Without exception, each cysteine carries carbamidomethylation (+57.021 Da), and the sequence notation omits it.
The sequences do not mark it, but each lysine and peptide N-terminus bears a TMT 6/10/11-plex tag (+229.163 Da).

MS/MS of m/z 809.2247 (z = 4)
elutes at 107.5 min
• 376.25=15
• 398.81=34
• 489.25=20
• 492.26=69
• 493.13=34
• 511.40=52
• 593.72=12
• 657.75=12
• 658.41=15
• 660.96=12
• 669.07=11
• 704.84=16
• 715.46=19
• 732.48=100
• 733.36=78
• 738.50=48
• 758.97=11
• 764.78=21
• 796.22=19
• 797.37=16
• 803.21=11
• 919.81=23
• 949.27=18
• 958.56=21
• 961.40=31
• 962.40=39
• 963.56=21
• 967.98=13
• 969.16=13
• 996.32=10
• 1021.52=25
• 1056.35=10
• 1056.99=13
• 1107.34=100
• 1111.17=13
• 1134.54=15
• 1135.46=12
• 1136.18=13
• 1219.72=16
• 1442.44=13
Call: VLVDSLVDDDRTLQSLLTPQPPLLK (confidence 0.90)
Mods: only the fixed ones
Theoretical neutral mass: 3232.8688 Da
Intensity explained: 31%
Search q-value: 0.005
From protein: MKIAA0225 protein (Nup205, Q6ZQG1)
Protein's organism: Mus musculus
Precursor neutral mass: 3232.870 Da
Annotation:
y1 376.25
y2 489.25
y5 796.22
y5++ 398.81
y7 1021.52
y7++ 511.40
y15++ 967.98
b17++ 1056.99
b18++ 1107.34
b20++ 1219.72
y15-H2O++ 958.56

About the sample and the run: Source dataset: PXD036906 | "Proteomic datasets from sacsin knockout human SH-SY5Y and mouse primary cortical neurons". Sample origin: Mus musculus. Protease for the digest: trypsin. Spectra were acquired by CID fragmentation. Expect fragment mass errors of up to 0.5 m/z.